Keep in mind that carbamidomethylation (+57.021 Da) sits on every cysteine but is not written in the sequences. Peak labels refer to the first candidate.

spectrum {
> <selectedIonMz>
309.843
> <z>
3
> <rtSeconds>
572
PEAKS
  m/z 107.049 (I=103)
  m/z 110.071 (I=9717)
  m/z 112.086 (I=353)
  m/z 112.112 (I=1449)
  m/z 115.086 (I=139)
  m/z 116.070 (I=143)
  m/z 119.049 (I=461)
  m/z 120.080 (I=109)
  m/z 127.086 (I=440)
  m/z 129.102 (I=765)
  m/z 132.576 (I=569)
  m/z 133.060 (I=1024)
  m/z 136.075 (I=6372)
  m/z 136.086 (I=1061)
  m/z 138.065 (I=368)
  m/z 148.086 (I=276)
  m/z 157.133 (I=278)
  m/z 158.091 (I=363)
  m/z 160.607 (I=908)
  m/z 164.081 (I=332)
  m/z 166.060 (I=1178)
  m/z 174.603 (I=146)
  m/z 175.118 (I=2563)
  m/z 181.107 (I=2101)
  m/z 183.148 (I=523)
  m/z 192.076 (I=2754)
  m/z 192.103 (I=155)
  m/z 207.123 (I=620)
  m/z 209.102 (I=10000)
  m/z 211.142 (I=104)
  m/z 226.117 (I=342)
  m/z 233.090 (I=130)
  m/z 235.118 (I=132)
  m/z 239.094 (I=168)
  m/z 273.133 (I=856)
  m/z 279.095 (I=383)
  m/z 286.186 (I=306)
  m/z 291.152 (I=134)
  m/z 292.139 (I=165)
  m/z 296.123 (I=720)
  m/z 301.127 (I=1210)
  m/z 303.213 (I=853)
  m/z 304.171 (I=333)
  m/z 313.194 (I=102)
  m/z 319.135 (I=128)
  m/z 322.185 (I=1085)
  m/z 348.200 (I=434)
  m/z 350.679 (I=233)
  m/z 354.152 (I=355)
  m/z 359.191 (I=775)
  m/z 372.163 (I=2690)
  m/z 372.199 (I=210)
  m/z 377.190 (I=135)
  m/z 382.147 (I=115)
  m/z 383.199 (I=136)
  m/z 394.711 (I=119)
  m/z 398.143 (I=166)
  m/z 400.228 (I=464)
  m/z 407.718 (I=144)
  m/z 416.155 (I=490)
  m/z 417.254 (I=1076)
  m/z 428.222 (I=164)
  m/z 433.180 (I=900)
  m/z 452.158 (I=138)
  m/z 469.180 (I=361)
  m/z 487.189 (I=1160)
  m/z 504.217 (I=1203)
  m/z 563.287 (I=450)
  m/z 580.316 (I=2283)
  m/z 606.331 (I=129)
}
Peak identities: 110.071 (imm. H), 112.086 (imm. R-NH3), 136.075 (imm. Y), 158.091 (y1-NH3), 174.603 (b3++), 175.118 (y1), 183.148 (a2), 207.123 (int PH-CO), 211.142 (b2), 235.118 (int PH), 273.133 (int HY-CO), 286.186 (y2-NH3), 301.127 (int HY), 303.213 (y2), 348.200 (b3), 350.679 (y5-NH3++), 359.191 (y5++), 400.228 (y3-NH3), 407.718 (y6++), 417.254 (y3), 563.287 (y4-NH3), 580.316 (y4)
ID: LPHYNKR (prob. 0.99)
Monoisotopic mass: 926.5086 Da
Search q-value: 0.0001
From protein: Histone H2B type F-S (H2BC12L, P57053)
Stretches of unproven order: none

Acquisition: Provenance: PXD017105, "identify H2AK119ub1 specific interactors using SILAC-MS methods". The sample originates from Homo sapiens. The proteins underwent trypsin digestion. The peptide ions were fragmented by HCD; the mass spectrometer was Q Exactive.